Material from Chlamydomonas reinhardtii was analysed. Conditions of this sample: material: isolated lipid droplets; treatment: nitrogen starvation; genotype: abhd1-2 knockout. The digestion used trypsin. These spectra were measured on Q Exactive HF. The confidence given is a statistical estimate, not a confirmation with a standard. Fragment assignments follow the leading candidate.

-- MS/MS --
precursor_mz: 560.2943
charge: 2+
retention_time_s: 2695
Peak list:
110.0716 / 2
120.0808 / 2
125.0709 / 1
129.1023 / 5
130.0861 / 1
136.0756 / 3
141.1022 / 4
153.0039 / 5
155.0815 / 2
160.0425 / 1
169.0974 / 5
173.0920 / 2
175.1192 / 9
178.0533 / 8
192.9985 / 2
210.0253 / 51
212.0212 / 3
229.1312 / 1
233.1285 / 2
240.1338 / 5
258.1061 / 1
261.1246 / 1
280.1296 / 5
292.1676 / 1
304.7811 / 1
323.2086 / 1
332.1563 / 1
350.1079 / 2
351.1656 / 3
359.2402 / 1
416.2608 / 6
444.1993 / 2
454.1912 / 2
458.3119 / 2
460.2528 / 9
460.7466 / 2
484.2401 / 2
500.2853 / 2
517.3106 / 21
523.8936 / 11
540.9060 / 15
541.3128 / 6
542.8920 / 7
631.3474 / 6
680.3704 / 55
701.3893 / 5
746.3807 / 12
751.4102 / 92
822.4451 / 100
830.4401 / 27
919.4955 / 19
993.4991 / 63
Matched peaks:
y1 +R: 175.1192
y3 +LA: 359.2402
y4 +G: 416.2608
y5 +T: 517.3106
y6 +Y: 680.3704
y7 +A: 751.4102
y8 +A: 822.4451
y9 +P: 919.4955
y9(2+): 460.2528
y2-17: 229.1312
y5-17: 500.2853
b3-18: 280.1296
b4-18: 351.1656
a2: 173.0920
int AP-28: 141.1022
int AP: 169.0974
int APA: 240.1338
imm Y: 136.0756
Peptide matches:
  EAPAAYTGLAR (99%)
Mods: none
Formula: C49H78N14O16
Precursor error: +1.8 ppm
Intensity explained: 57%
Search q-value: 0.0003
Organism: Chlamydomonas reinhardtii